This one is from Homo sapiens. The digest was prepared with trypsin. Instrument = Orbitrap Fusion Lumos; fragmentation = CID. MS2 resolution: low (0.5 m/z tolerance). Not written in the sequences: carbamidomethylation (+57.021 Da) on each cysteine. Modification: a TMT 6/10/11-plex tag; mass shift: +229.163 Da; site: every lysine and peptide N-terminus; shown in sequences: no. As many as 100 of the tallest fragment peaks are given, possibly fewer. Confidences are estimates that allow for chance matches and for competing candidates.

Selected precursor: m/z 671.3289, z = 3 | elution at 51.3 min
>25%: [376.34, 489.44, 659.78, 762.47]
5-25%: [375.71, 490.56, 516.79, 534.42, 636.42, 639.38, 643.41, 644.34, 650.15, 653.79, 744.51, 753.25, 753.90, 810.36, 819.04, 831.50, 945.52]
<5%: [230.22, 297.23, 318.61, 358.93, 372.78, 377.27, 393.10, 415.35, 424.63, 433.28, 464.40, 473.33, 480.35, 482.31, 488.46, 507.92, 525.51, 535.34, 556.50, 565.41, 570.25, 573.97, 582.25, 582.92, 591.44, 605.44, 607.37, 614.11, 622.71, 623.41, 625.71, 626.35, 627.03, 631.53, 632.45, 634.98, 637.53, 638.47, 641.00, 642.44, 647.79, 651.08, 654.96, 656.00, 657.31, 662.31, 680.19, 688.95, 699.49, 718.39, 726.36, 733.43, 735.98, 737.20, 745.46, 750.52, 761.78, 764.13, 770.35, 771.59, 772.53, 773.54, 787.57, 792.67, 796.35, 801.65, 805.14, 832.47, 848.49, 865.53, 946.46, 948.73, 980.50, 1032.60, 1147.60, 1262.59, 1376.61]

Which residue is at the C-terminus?
K, that is, lysine.

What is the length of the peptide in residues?
It has 13 residues.

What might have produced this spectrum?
{"YSYTSNSDDNM[+15.9949]LK": "99%"}

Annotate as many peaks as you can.
- 762.47: b11^2
- 376.34: y1
- 489.44: y2
- 819.04: b12^2
- 810.36: y12^2
- 744.51: b4
- 753.25: b11-H2O^2
- 945.52: b6
- 534.42: y7^2
- 636.42: y3
- 490.56: y2 isotope
- 516.79: b7^2
- 643.41: b3
- 831.50: b5
- 1147.60: b8
- 433.28: y5^2
- 634.98: y9^2
- 1032.60: b7
- 591.44: y8^2
- 1262.59: b9
- 507.92: b7-H2O^2
- 745.46: b4 isotope
- 750.52: y4
- 377.27: y1 isotope
- 688.95: b10^2
- 865.53: y5
- 980.50: y6
- 946.46: b6 isotope
- 637.53: y3 isotope
- 832.47: b5 isotope

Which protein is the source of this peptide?
BTB/POZ domain-containing adapter for CUL3-mediated RhoA degradation protein 3 (KCTD10, Q9H3F6), residues 172 to 184.

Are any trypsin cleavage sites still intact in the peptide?
There are none.

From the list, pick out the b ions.
b3, b4, b5, b6, b7, b8, b9, b10, b11 and b12.